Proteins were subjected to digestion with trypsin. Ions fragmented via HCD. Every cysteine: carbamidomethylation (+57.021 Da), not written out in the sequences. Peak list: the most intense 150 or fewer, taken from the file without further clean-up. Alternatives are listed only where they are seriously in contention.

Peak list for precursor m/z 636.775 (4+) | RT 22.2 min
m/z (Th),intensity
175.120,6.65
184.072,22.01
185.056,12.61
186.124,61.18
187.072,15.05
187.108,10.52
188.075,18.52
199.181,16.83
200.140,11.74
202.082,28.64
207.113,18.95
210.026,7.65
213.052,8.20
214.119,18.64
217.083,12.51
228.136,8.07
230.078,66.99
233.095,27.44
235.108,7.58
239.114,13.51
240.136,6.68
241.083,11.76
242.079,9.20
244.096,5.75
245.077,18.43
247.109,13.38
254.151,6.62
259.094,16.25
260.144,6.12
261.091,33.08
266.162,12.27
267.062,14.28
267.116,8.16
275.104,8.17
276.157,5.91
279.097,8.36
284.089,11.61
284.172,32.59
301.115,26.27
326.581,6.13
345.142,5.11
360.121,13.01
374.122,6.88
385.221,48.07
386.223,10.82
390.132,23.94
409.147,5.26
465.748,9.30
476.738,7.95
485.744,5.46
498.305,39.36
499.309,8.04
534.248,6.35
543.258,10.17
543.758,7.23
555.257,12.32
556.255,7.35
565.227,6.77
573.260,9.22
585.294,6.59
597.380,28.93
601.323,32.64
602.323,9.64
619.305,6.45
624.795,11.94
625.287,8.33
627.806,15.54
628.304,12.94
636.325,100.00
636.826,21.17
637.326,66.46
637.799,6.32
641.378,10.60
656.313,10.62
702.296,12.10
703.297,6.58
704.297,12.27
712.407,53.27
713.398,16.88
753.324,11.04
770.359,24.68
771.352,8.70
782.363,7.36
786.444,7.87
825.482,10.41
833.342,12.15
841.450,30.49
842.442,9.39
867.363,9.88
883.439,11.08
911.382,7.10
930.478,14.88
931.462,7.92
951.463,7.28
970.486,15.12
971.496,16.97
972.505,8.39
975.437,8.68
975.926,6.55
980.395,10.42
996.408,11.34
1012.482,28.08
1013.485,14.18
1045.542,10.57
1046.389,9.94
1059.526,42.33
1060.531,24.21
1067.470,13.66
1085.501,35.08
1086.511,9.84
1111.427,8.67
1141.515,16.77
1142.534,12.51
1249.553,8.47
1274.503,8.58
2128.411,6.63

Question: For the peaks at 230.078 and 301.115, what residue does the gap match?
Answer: Difference 71.037, in line with alanine (A) (residue mass 71.037).

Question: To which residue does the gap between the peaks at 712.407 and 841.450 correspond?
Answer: With a residue mass of 129.043, glutamate (E) matches the gap of 129.043.

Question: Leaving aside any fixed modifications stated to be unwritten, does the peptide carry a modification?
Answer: Negative.

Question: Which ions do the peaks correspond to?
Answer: 202.08 [a2] | 213.05 [b2-NH3] | 230.08 [b2] | 266.16 [y2-H2O] | 284.09 [b3-NH3] | 284.17 [y2] | 301.12 [b3] | 374.12 [int. DEE] | 385.22 [y3] | 386.22 [y3 isotope] | 476.74 [y8-H2O(2+)] | 485.74 [y8(2+)] | 498.31 [y4] | 499.31 [y4 isotope] | 534.25 [y9-H2O(2+)] | 543.26 [y9(2+)] | 543.76 [y9(2+) isotope] | 597.38 [y5] | 624.80 [y10(2+)] | 712.41 [y6] | 841.45 [y7] | 911.38 [y15(2+)] | 970.49 [y8] | 971.50 [y8 isotope] | 972.51 [y8 2nd isotope] | 975.44 [y16(2+)] | 1085.50 [y9] | 1086.51 [y9 isotope]

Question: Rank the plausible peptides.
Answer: NDAYMKEEGEEYDEEDVITHK
Reliability: almost certain, 99%

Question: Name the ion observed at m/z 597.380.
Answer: Peak m/z 597.380 -> y5: the last 5 residues (VITHK), charge 1+.

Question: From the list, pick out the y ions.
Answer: y2, y3, y4, y5, y6, y7, y8, y9, y10, y15 and y16.